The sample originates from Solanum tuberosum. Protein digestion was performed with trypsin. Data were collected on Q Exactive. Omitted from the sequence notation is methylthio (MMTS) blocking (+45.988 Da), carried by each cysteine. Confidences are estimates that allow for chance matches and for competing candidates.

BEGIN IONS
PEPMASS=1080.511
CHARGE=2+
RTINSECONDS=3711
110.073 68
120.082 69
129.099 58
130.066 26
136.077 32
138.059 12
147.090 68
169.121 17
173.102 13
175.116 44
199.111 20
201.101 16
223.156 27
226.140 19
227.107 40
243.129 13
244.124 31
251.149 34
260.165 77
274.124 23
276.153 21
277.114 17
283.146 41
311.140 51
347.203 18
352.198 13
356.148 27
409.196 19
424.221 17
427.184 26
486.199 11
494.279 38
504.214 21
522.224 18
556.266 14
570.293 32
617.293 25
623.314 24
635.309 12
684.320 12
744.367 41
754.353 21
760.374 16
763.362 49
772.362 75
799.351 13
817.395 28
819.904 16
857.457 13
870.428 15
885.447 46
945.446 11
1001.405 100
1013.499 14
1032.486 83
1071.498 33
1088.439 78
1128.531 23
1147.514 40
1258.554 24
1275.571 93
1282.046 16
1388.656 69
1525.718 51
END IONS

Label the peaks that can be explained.
1275.571	y11
1032.486	y9
772.362	b7
1388.656	y12
120.082	imm F
110.073	imm H
1525.718	y13
763.362	y13^2
885.447	b8
175.116	y1
744.367	a7
1147.514	y10
251.149	internal LH
1071.498	prec-H2O^2
817.395	y7
223.156	internal LH-CO
617.293	b6-H2O
1258.554	y11-NH3
623.314	y5
1128.531	b10
504.214	b5-H2O
754.353	b7-H2O
347.203	y3
522.224	b5
760.374	y6
819.904	y14^2
870.428	y15^2
1013.499	b9
857.457	a8
352.198	internal TLH
635.309	b6
945.446	y8

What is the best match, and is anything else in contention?
GSFETLHIQDSQGHEFATR - high

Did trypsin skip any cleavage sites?
No missed cleavages.

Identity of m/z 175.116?
m/z: 175.116 | Ion: y1 | Description: the last residue (R), charge 1+

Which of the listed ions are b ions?
b5, b6, b7, b8, b9 and b10.

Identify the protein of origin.
Small ribosomal subunit protein eS4 (RPS4, P46300), residues 203 to 221 (shared; other genes: 2).